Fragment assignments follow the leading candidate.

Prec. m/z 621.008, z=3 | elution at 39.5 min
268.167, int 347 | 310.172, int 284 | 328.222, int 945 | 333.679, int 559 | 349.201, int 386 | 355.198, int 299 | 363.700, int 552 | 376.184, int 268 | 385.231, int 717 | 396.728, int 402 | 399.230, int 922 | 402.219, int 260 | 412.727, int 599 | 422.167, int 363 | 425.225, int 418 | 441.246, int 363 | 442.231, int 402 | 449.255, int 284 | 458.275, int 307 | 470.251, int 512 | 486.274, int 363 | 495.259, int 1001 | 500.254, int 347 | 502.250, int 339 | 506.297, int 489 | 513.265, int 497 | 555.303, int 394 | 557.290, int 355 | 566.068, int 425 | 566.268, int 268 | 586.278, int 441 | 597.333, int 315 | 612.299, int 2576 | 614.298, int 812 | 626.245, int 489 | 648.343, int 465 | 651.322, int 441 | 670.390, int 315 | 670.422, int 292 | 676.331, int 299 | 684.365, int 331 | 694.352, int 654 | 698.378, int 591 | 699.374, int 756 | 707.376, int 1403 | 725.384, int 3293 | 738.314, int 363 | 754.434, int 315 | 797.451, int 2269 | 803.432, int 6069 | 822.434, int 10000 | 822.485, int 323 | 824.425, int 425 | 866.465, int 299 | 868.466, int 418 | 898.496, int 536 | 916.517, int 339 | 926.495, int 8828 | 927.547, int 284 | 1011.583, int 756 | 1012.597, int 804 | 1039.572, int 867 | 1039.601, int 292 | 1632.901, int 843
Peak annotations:
310.17 y2+ +YK
612.30 y6+
725.38 y7+ +L
822.43 y8+ +P
1632.90 y15+
486.27 b4+
684.37 b6+ +PT
797.45 b7+ +L
399.23 b7++
926.50 b8+ +E
1039.57 b9+ +I
707.38 y7-H2O+
333.68 b6-H2O++
458.28 a4+
898.50 a8+
1011.58 a9+
268.17 int(PLG)
355.20 int(PLGS)
442.23 int(PLGSS)
513.27 int(PLGSSA)
Best candidate: DITRPTLEIPLGSSAYK 99%
Monoisotopic mass: 1859.9993 Da | Cleavages seen: 9 of 16 | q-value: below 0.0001 | Measured neutral mass: 1860.002 Da

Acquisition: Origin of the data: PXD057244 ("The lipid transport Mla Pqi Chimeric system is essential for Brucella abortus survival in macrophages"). Source organism: Brucella abortus. Conditions of this sample: material: cell lysate; extract: Strep-tag affinity pull-down of MpcA (MagStrep XT beads). The enzyme used for digestion was trypsin. Analysis was carried out on timsTOF Pro.